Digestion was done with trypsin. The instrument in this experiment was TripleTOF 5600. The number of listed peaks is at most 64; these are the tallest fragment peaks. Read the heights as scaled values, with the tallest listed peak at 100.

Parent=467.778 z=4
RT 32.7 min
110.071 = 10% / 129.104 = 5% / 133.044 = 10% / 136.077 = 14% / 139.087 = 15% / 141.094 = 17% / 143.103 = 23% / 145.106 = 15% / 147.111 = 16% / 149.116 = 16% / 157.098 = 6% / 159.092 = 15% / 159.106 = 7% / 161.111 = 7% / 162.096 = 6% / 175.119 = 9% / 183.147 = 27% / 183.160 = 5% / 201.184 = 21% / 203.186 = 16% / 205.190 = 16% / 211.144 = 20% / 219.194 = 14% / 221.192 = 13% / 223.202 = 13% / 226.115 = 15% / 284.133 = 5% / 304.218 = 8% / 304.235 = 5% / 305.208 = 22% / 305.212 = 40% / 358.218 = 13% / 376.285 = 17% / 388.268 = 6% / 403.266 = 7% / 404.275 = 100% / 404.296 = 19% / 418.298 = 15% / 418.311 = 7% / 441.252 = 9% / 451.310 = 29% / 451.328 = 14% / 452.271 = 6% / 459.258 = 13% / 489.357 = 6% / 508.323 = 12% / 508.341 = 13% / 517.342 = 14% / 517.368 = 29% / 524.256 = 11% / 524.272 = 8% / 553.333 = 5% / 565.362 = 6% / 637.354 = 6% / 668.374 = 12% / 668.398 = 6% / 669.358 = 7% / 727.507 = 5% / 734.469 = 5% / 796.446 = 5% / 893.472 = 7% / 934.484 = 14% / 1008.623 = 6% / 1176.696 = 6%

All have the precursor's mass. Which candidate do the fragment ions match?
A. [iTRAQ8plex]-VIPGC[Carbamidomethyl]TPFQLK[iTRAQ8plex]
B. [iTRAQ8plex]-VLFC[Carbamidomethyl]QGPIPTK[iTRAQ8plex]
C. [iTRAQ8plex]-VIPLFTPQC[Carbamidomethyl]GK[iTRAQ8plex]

C, sequence [iTRAQ8plex]-VIPLFTPQC[Carbamidomethyl]GK[iTRAQ8plex].

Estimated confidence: 99%
Explained peaks: imm(C(cam)) 133.044, cleaved tag 305.212, a1 376.285, b1 404.275, y2 508.341, b2 517.368, y3 668.374, b4 727.507, y5 893.472